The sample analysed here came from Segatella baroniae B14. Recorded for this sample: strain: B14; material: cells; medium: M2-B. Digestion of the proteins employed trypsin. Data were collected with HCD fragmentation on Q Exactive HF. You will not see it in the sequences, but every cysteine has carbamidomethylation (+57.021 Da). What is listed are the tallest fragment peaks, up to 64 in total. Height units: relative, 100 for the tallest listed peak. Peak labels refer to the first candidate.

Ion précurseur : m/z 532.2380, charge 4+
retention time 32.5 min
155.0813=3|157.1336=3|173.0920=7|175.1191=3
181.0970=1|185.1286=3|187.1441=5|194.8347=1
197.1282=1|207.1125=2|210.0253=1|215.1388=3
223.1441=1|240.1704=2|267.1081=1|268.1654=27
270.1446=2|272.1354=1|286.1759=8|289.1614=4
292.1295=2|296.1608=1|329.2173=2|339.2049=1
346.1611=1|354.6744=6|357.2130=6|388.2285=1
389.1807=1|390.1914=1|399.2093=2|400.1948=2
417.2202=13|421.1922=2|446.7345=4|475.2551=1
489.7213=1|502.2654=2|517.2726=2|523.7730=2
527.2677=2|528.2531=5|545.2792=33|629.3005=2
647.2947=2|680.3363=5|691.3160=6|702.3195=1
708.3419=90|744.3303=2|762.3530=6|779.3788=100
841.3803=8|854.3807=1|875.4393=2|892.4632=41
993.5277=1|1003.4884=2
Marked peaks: 175.12 -> y1 +R; 399.21 -> y3 +HS; 528.25 -> y4 +E; 629.30 -> y5 +T; 744.33 -> y6 +D; 841.38 -> y7 +P; 421.19 -> y7^2; 489.72 -> y8^2 +H; 647.29 -> y11^2 +SVE; 702.32 -> b6
Candidates, best first:
#1 LYHSSNMSVEHPDTEHSR | 0.90
Formula: C88H132N28O32S; Theoretical neutral mass: 2124.9283 Da; Precursor mass error: -2.5 ppm; Explained intensity: 6%; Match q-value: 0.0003; Source protein: Uncharacterized protein (PBR_0689, D8DYE9); Location: 3-20; Neutral mass: 2124.923 Da; Residues whose order the peaks leave open: L1-N6, S8-E10, H16-S17
Apparently also in the isolation window: ATLAYQQNR (2+, m/z 532.78): 173.09 -> b2; 286.18 -> b3; 289.16 -> y2; 357.21 -> b4; 417.22 -> y3; 545.28 -> y4; 708.34 -> y5; 779.38 -> y6; 892.46 -> y7